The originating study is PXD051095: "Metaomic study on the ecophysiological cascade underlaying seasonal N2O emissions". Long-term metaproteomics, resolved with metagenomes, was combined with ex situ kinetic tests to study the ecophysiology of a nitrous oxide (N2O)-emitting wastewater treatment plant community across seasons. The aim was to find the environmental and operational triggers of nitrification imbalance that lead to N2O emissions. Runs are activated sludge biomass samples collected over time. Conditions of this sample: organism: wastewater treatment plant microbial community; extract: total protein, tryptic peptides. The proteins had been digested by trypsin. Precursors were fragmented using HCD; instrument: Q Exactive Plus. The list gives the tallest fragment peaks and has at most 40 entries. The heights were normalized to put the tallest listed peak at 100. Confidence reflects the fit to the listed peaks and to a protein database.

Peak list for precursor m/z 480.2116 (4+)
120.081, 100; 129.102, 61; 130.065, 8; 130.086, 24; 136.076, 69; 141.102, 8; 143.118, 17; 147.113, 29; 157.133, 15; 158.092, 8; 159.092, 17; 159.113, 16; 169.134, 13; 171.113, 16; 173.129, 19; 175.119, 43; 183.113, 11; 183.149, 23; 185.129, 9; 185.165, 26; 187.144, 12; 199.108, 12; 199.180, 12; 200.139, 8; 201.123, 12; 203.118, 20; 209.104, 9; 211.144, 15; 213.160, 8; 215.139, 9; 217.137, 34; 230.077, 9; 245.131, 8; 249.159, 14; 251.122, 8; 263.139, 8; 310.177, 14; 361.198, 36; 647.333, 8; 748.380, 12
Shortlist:
- MDNYLMAHDDDALHTR, uncertain
Precursor neutral mass: 1916.817 Da
Matched peaks:
m/z 136.08: Imm-Y
m/z 175.12: y1
m/z 158.09: y1-NH3